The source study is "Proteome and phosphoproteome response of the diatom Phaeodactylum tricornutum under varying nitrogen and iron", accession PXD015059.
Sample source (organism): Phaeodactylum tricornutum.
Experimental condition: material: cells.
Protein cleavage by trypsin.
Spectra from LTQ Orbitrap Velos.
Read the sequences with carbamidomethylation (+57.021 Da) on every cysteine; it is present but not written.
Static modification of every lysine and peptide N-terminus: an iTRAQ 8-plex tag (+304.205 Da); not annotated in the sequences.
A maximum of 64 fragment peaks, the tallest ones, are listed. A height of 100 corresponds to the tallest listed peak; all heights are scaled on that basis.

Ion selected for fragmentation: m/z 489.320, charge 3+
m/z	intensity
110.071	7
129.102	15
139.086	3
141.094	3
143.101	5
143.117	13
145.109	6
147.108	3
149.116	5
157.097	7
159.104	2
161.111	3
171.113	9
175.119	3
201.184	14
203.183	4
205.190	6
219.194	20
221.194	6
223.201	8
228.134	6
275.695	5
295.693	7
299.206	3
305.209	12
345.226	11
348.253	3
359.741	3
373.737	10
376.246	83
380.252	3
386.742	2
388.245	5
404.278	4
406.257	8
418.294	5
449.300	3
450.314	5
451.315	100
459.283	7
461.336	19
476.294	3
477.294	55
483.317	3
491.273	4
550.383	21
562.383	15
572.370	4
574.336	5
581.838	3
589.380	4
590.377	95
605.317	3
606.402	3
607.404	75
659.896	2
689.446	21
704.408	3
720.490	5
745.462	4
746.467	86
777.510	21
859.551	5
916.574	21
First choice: TALVGLGVK (prob. 99%)
Molecular formula: C53[13C]14H120N16[15N]2O17; Bond coverage: 8 of 8; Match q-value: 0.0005; Protein match: GrpE protein homolog (PTTT1_LOCUS30162, A0A8J9S7T3); Location: 50-58; Organism: Phaeodactylum tricornutum; Measured neutral mass: 1464.938 Da; Order taken from the database: none
Peak annotations: 129.102 (int(VG-CO)), 143.117 (int(GL-CO)), 157.097 (int(VG)), 171.113 (int(GL)), 228.134 (int(GLG)), 275.695 (y_2++), 295.693 (y_3-NH3++), 305.209 (whole tag), 406.257 (b_1), 449.300 (a_2), 451.315 (y_1), 459.283 (b_2-H2O), 477.294 (b_2), 483.317 (prec-H2O+++), 550.383 (y_2), 562.383 (a_3), 572.370 (b_3-H2O), 590.377 (b_3), 607.404 (y_3), 689.446 (b_4), 720.490 (y_4), 746.467 (b_5), 777.510 (y_5), 859.551 (b_6), 916.574 (b_7)